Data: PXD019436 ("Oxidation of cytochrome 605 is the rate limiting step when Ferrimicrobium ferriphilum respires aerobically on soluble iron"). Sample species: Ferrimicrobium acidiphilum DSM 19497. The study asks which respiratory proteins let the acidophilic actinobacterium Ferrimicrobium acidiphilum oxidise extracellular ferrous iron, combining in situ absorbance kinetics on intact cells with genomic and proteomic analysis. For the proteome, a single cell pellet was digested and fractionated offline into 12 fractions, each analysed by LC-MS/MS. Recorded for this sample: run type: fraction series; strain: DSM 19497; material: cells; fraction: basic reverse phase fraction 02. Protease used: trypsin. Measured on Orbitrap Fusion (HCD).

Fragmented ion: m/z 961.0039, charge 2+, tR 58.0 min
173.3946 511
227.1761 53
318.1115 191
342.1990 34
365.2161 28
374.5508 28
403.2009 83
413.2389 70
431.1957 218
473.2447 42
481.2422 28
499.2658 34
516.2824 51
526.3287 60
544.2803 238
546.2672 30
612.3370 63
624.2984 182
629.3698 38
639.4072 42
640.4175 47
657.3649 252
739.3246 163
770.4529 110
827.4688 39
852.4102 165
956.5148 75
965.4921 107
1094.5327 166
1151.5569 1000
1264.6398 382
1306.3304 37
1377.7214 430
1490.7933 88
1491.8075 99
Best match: AMDLILLGELIDGSDAFK
Certainty: confident
Elemental formula: C86H141N19O28S
Calculated monoisotopic mass: 1919.9914 Da
Explained intensity: 79%
Bonds covered: 11 of 17
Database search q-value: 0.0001
Precursor neutral mass: 1919.993 Da
Order not shown by the fragments: A1-D3, G13-D15, A16-K18
Fragment ions: int LI (227.1761), b3 (318.1115), int DLI (342.1990), y3 (365.2161), a4 (403.2009), int LLGE (413.2389), b4 (431.1957), int MDLI (473.2447), a5 (516.2824), b5 (544.2803), y6 (624.2984), a6 (629.3698), b6 (657.3649), y7 (739.3246), b7 (770.4529), b8 (827.4688), y8 (852.4102), b9 (956.5148), y9 (965.4921), y10 (1094.5327), y11 (1151.5569), y12 (1264.6398), y13 (1377.7214)